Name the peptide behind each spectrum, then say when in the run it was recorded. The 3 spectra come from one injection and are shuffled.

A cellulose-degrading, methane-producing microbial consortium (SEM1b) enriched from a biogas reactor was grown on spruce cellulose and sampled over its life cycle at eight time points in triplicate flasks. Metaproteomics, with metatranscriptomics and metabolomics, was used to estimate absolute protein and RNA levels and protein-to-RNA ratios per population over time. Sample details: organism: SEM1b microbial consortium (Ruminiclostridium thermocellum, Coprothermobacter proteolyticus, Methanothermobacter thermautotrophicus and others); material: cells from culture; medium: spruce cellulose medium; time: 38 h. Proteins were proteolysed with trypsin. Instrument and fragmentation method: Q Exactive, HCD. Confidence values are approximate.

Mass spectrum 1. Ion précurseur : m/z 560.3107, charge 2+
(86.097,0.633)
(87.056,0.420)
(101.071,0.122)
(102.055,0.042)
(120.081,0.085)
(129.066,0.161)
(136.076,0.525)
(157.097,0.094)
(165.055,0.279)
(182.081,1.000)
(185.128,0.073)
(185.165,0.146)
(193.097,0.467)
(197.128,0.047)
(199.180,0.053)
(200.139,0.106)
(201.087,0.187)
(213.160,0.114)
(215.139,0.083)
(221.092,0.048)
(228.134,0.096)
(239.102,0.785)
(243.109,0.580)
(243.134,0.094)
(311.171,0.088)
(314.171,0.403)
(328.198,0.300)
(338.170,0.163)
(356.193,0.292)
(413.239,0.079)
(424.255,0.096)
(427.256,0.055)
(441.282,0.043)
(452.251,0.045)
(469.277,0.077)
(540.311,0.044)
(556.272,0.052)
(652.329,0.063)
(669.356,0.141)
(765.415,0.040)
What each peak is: y(1) +Y = 182.08 | y(2) +G = 239.10 | y(3) +V = 338.17 | b(2) +GA = 129.07 | b(3) +N = 243.11 | b(4) +I = 356.19 | b(5) +L = 469.28 | b(6) +A = 540.31 | b(7) +E = 669.36 | y(2)-18 = 221.09 | b(5)-17 = 452.25 | b(7)-17 = 652.33 | b(8)-17 = 765.42 | a(2) = 101.07 | a(4) = 328.20 | a(5) = 441.28 | int VG = 157.10 | int LA = 185.13 | int IV-28 = 185.17 | int NI-28 = 200.14 | int AE = 201.09 | int IV = 213.16 | int EI-28 = 215.14 | int NI = 228.13 | int EI = 243.13 | int LAE = 314.17 | int AEIV = 413.24 | int ILAE = 427.26 | immonium L/I = 86.10 | immonium N = 87.06 | immonium E = 102.06 | immonium Y = 136.08
Best match: GANILAEIVGY [0.90]
tR = 61.7 min

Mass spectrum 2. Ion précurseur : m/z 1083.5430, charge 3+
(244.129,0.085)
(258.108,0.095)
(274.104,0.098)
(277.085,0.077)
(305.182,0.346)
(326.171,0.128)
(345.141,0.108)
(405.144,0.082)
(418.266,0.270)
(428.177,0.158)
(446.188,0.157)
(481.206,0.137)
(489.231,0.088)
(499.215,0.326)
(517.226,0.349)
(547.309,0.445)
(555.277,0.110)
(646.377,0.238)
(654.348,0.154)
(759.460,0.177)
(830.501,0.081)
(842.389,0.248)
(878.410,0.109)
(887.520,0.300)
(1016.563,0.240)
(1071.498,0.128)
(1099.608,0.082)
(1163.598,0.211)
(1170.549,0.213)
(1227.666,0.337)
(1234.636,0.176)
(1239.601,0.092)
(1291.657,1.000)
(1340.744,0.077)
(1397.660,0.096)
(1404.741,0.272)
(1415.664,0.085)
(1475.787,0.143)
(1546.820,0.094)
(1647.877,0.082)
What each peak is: y(3) +TGK = 305.18 | y(4) +L = 418.27 | y(5) +E = 547.31 | y(6) +V = 646.38 | y(7) +L = 759.46 | y(8) +A = 830.50 | y(9) +G = 887.52 | y(10) +E = 1016.56 | y(11) +M[+15.9949] = 1163.60 | y(12) +A = 1234.64 | y(13) +G = 1291.66 | y(14) +I = 1404.74 | y(15) +A = 1475.79 | y(16) +A = 1546.82 | y(17) +T = 1647.88 | b(5) = 446.19 | b(6) +A = 517.23 | b(9) +PDI = 842.39 | b(11) +TQ = 1071.50 | b(15) = 1415.66 | y(13)-64 = 1227.67 | y(14)-64 = 1340.74 | b(5)-18 = 428.18 | b(6)-18 = 499.22 | b(15)-18 = 1397.66 | a(6) = 489.23 | int VGS = 244.13 | int GEA = 258.11 | int SGE = 274.10 | int M[+15.9949]E = 277.09 | int PDI = 326.17 | int SGEA = 345.14 | int GAM[+15.9949]E = 405.14 | int PDITQ = 555.28 | int PDITQV = 654.35
Best match: ATSGEAPDITQVGSTWTAAIGAM[+15.9949]EGALVELTGK [0.99]
tR = 63.8 min

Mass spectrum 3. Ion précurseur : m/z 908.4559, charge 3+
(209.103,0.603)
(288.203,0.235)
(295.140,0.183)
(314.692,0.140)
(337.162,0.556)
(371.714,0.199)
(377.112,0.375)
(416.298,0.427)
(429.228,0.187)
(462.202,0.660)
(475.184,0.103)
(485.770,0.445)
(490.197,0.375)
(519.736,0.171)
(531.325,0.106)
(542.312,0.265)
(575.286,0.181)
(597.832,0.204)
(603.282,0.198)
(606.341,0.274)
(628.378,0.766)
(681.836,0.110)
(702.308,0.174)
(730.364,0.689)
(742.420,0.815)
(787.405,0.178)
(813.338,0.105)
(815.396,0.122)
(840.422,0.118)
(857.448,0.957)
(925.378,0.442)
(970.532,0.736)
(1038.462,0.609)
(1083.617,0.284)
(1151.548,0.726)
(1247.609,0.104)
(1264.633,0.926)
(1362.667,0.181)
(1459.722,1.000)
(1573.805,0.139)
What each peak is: y(2) +LR = 288.20 | y(3) +K = 416.30 | y(4) +D = 531.33 | y(5) +P = 628.38 | y(5)^2 = 314.69 | y(6) +N = 742.42 | y(6)^2 = 371.71 | y(7) +D = 857.45 | y(7)^2 = 429.23 | y(8) +I = 970.53 | y(8)^2 = 485.77 | y(9) +I = 1083.62 | y(9)^2 = 542.31 | y(10)^2 +Q = 606.34 | y(11) +C[+47.9847] = 1362.67 | y(11)^2 = 681.84 | y(12) +P = 1459.72 | y(12)^2 = 730.36 | b(2) +AH = 209.10 | b(3) +Q = 337.16 | b(8) = 925.38 | b(9) +L = 1038.46 | b(9)^2 = 519.74 | b(10) +L = 1151.55 | b(11) +L = 1264.63 | y(7)-17 = 840.42 | y(10)-17^2 = 597.83 | b(11)-17 = 1247.61 | int PC[+47.9847]Q = 377.11 | int PFDD = 475.18 | int LPC[+47.9847]Q = 490.20 | int PC[+47.9847]QII = 603.28 | int PFDDNL = 702.31
Best match: AHQPFDDNLLLPC[+47.9847]QIIDNPDKLR [0.90]
tR = 46.1 min